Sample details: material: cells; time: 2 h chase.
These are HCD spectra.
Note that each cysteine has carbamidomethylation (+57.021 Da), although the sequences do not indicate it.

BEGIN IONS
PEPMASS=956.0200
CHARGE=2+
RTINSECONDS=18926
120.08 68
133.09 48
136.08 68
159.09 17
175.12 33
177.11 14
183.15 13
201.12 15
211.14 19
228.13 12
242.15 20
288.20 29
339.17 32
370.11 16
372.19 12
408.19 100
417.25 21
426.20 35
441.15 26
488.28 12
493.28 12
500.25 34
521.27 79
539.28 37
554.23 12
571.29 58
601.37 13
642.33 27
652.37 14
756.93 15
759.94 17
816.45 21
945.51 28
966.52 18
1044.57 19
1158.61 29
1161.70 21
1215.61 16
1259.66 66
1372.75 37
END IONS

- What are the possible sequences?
  (-17.03)-QVQSLITNVESQLAEIR (99%)

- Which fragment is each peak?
  175.12: y1+; 201.12: internal SL; 228.13: internal VQ; 242.15: internal QL; 288.20: y2+; 339.17: b3+; 408.19: b4-H2O+; 417.25: y3+; 426.20: b4+; 488.28: y4+; 521.27: b5-H2O+; 539.28: b5+; 601.37: y5+; 652.37: b6+; 816.45: y7+; 945.51: y8+; 966.52: b9+; 1044.57: y9+; 1158.61: y10+; 1259.66: y11+; 1372.75: y12+